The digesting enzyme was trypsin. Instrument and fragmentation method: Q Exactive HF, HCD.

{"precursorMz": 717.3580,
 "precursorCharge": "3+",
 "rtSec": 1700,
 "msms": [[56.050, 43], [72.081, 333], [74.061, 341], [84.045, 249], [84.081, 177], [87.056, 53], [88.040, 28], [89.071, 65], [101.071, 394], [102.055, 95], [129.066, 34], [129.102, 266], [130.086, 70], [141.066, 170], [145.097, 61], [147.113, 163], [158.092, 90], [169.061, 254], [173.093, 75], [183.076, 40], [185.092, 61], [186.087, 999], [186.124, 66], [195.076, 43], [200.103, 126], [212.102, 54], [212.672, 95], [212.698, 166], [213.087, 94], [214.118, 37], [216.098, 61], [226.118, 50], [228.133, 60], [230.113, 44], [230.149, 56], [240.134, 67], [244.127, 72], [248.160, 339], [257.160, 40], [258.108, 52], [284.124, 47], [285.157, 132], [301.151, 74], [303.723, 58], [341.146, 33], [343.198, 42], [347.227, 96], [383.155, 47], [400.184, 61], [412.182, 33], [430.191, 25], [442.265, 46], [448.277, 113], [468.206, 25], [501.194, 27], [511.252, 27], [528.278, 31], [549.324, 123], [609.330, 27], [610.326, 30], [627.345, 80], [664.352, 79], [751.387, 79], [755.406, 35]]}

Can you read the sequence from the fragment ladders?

The precursor ion at m/z 717.3580 carries charge 3+, so its neutral mass is 2149.052 Da.

y ladder as read from the C-terminus, with water plus a proton (19.018) as the base:
y1 147.113: +128.095 = K
y2 248.160: +101.047 = T
y3 347.227: +99.067 = V
y4 448.277: +101.050 = T
y5 549.324: +101.047 = T
y6 664.352: +115.028 = D
y7 751.387: +87.035 = S
Between the last y ion and the whole peptide (MH+): 1398.67 = a gap of unknown composition

b series, read from the N-terminus, beginning at a proton (1.007):
b2 186.087: +185.080 = a gap, perhaps A + N, or G + Q
b3 285.157: +99.070 = V
b4 400.184: +115.027 = D
b5 528.278: +128.094 = K
b6 627.345: +99.067 = V
b7 755.406: +128.061 = Q

b 755.406 plus y 751.387 differs from the neutral mass plus two protons by 644.27 = a gap of unknown composition

Result: (185.080 Da)VDKVQ(644.27 Da)SDTTVTK, incomplete where a mass is shown.

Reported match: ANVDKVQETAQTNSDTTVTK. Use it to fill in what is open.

185.080: AN, 185.080 by calculation
644.27: ETAQTN, 644.277 by calculation
Total: 2149.050 Da calculated, 2149.052 Da from the precursor.

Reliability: 0.99
Ion assignments: 147.113 (y1 +K) | 74.061 (y1++) | 248.160 (y2 +T) | 347.227 (y3 +V) | 448.277 (y4 +T) | 549.324 (y5 +T) | 664.352 (y6 +D) | 751.387 (y7 +S) | 186.087 (b2 +AN) | 285.157 (b3 +V) | 400.184 (b4 +D) | 528.278 (b5 +K) | 627.345 (b6 +V) | 755.406 (b7 +Q) | 129.102 (y1-H2O) | 130.086 (y1-NH3) | 230.149 (y2-H2O) | 169.061 (b2-NH3) | 383.155 (b4-NH3) | 511.252 (b5-NH3) | 609.330 (b6-H2O) | 610.326 (b6-NH3) | 158.092 (a2) | 257.160 (a3) | 145.097 (int. TA-CO) | 173.093 (int. TA) | 186.124 (int. NV-CO) | 200.103 (int. AQ) | 212.102 (int. QT-H2O) | 214.118 (int. NV) | 216.098 (int. TN) | 228.133 (int. VQ) | 230.113 (int. QT) | 244.127 (int. DK) | 258.108 (int. QE) | 301.151 (int. TAQ) | 343.198 (int. VDK) | 430.191 (int. QETA) | 442.265 (int. VDKV) | 72.081 (Imm-V) | 84.045 (Imm-E-H2O) | 84.081 (Imm-K-NH3) | 87.056 (Imm-N) | 88.040 (Imm-D) | 101.071 (Imm-Q) | 102.055 (Imm-E)